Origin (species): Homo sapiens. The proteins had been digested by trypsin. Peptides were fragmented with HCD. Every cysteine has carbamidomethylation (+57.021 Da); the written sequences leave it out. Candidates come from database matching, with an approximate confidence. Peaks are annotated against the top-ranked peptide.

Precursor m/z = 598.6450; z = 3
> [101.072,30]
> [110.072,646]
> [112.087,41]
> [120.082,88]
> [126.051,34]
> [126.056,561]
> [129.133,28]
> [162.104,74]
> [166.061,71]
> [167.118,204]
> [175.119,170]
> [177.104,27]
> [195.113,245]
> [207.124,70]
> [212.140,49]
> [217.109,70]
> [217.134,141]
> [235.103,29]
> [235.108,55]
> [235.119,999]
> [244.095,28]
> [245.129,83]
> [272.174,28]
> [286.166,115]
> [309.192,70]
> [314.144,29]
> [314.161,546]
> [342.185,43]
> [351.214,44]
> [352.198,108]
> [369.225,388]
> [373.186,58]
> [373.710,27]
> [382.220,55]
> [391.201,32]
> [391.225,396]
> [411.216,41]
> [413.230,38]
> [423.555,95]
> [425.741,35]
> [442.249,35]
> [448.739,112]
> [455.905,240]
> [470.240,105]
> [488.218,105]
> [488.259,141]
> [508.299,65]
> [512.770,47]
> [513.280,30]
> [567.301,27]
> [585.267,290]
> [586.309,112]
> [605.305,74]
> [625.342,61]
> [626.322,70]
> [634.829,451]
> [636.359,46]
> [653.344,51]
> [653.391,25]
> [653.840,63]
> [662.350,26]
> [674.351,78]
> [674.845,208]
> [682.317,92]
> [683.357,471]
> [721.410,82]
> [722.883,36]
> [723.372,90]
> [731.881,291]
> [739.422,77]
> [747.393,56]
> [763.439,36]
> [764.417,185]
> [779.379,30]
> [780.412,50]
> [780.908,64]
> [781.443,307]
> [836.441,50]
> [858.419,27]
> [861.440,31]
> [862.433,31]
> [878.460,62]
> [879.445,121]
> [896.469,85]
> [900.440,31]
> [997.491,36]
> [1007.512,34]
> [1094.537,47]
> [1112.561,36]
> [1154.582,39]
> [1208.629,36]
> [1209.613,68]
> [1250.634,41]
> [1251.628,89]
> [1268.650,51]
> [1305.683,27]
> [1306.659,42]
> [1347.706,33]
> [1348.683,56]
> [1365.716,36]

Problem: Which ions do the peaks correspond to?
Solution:
  175.119 y_1 +R
  272.174 y_2 +P
  369.225 y_3 +P
  653.391 y_5 +QR
  781.443 y_6 +Q
  391.225 y_6 2+
  896.469 y_7 +N(+0.98)
  448.739 y_7 2+
  512.770 y_8 2+ +Q
  586.309 y_9 2+ +F
  1268.650 y_10 +P
  634.829 y_10 2+
  683.357 y_11 2+ +P
  731.881 y_12 2+ +P
  488.259 y_12 3+
  780.412 y_13 2+ +P
  235.119 b_2 +HP
  351.214 y_3-H2O
  352.198 y_3-NH3
  508.299 y_4-NH3
  636.359 y_5-NH3
  764.417 y_6-NH3
  879.445 y_7-NH3
  1251.628 y_10-NH3
  1348.683 y_11-NH3
  674.845 y_11-NH3 2+
  723.372 y_12-NH3 2+
  217.109 b_2-H2O
  314.161 b_3-H2O
  411.216 b_4-H2O
  207.124 a_2
  167.118 internal-PP-CO
  195.113 internal-PP
  217.134 internal-PF-CO
  244.095 internal-QN(+0.98)
  245.129 internal-PF
  373.186 internal-PFQ
  382.220 internal-QRP
  470.240 internal-PPFQ
  585.267 internal-PPFQN(+0.98)
  682.317 internal-PPPFQN(+0.98)
  101.072 imm. Q
  110.072 imm. H
  112.087 imm. R-NH3
  120.082 imm. F
  780.908 y_13 2+ isotope

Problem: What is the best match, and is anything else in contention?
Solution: HPPPPPFQN(+0.98)QQRPPR (confident)